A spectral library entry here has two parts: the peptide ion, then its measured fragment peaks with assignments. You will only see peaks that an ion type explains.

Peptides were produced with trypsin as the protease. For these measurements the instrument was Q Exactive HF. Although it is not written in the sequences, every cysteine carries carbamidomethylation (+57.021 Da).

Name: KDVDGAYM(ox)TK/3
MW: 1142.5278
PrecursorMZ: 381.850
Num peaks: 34
129.103 24 y1-H2O
130.087 6 y1-NH3
136.076 80 imm Y
147.113 16 y1
173.056 4 int. DG
221.096 4 int. M(ox)T-CO
226.119 9 b2-H2O
230.150 13 y2-H2O
244.130 19 b2
247.634 5 y4-CH4SO^2+
248.161 52 y2
249.091 7 int. M(ox)T
279.633 20 y4^2+
311.106 12 int. YM(ox)
315.201 4 a3
325.188 10 b3-H2O
331.198 29 y3-CH4SO
343.198 35 b3
377.187 11 y3-H2O
387.151 6 int. DVDG
395.196 60 y3
412.152 6 int. YM(ox)T
440.215 11 b4-H2O
458.226 16 b4
494.261 74 y4-CH4SO
497.236 24 b5-H2O
515.247 69 b5
540.248 6 y4-H2O
558.259 100 y4
565.301 5 y5-CH4SO
568.273 18 b6-H2O
586.284 17 b6
629.297 8 y5
686.317 8 y6
Estimated confidence: high

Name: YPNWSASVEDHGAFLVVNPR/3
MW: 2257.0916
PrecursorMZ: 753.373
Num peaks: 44
136.076 36 imm Y
212.103 36 int. PN
233.128 29 a2
261.123 25 b2
272.171 18 y2
273.134 15 int. NW-CO
301.129 8 int. NW
375.165 20 b3
386.214 12 y3
398.182 15 int. PNW
481.206 8 int. VEDH
485.282 24 y4
555.313 18 y10^2+
555.814 19 y10^2+ isotope
584.351 37 y5
630.272 8 b5-H2O
643.770 8 b11^2+
668.832 14 y12-NH3^2+
672.282 8 b12^2+
672.781 10 b12^2+ isotope
697.434 32 y6
699.015 31 y19^3+
699.349 69 y19^3+ isotope
707.799 12 b13^2+
747.698 17 p-NH3^3+
770.397 25 y14^2+
770.898 26 y14^2+ isotope
805.917 33 y15^2+
840.428 9 y16-H2O^2+
844.502 45 y7
849.431 74 y16^2+
849.933 100 y16^2+ isotope
915.540 21 y8
933.966 12 y17-NH3^2+
942.472 40 y17^2+
942.972 64 y17^2+ isotope
972.560 62 y9
990.988 10 y18-NH3^2+
999.493 39 y18^2+
999.994 64 y18^2+ isotope
1109.617 13 y10
1149.484 10 b10
1224.646 10 y11
1353.689 12 y12
Estimated confidence: high

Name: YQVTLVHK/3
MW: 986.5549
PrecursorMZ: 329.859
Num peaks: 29
129.102 10 y1-H2O
130.086 6 y1-NH3
136.076 100 imm Y
147.113 9 y1
173.128 6 int. VT-CO
183.113 20 int. VT-H2O
187.144 7 int. TL-CO
201.123 5 int. VT
209.140 2 int. VH-CO
215.139 3 int. TL
237.134 24 int. VH
266.161 20 y2-H2O
275.102 6 b2-NH3
284.172 31 y2
292.129 22 b2
299.189 5 y5^2+
348.724 2 y6^2+
350.218 4 int. LVH
365.229 4 y3-H2O
383.240 22 y3
391.197 6 b3
403.747 8 y7-H2O^2+
404.239 12 y7-NH3^2+
451.268 4 int. TLVH
474.233 4 b4-H2O
492.245 2 b4
496.324 18 y4
579.361 2 y5-H2O
597.371 24 y5
Estimated confidence: high

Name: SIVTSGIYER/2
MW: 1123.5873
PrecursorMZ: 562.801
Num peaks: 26
136.076 9 imm Y
171.076 1 int. TS-H2O
173.128 100 a2
175.119 11 y1
183.113 2 b2-H2O
189.087 1 int. TS
201.123 70 b2
265.118 1 int. YE-CO
293.113 2 int. YE
300.191 9 b3
304.161 2 y2
353.679 2 y6-H2O^2+
383.229 1 b4-H2O
401.239 3 b4
450.197 4 y3-NH3
453.737 3 y8-H2O^2+
467.224 8 y3
470.261 1 b5-H2O
580.308 4 y4
637.329 22 y5
706.350 2 y6-H2O
724.361 42 y6
807.394 3 y7-H2O
825.409 80 y7
906.464 4 y8-H2O
924.477 67 y8
Estimated confidence: high

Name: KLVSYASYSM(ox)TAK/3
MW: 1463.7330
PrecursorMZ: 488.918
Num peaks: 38
129.102 35 y1-H2O
130.086 6 y1-NH3
136.076 100 imm Y
147.113 13 y1
201.123 6 y2-NH3
218.150 8 y2
223.108 50 int. SY-CO
251.103 10 int. SY
319.197 14 y3
323.245 6 b3-H2O
341.255 11 b3
358.668 13 y6^2+
393.179 6 y7-H2O^2+
402.235 11 y4-CH4SO
410.276 20 b4-H2O
421.209 8 int. VSYA
428.288 28 b4
466.234 14 y4
482.917 6 p-H2O^3+
535.252 5 y5-H2O
553.265 99 y5
563.354 9 a5
573.339 10 b5-H2O
591.349 71 b5
634.395 5 a6
644.375 7 b6-H2O
652.331 31 y6-CH4SO
662.386 39 b6
716.328 43 y6
731.407 15 b7-H2O
739.360 35 y7-CH4SO
749.418 18 b7
785.352 6 y7-H2O
803.359 55 y7
810.395 8 y8-CH4SO
856.388 10 y8-H2O
874.402 6 y8
1106.480 5 y10-H2O
Estimated confidence: high

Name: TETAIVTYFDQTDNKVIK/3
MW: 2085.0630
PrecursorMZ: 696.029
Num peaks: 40
120.081 15 imm F
129.102 45 y1-H2O
130.086 10 y1-NH3
136.076 17 imm Y
147.113 20 y1
173.092 18 int. TA
185.128 9 int. AI
201.123 8 int. VT
203.102 100 a2
231.097 87 b2
237.123 11 int. TY-CO
260.196 15 y2
265.117 9 int. TY
286.176 28 int. TAI
314.134 19 b3-H2O
332.145 18 b3
359.264 8 y3
385.171 27 b4-H2O
403.182 14 b4
601.402 13 y5
604.313 10 y10^2+
685.850 18 y11^2+
686.352 24 y11^2+ isotope
716.429 8 y6
736.374 43 y12^2+
736.874 44 y12^2+ isotope
785.907 50 y13^2+
786.409 65 y13^2+ isotope
817.476 17 y7
842.450 25 y14^2+
842.951 38 y14^2+ isotope
877.969 24 y15^2+
878.470 29 y15^2+ isotope
928.492 47 y16^2+
928.993 68 y16^2+ isotope
945.537 11 y8
1060.561 28 y9
1207.629 39 y10
1370.692 20 y11
1471.741 25 y12
Estimated confidence: high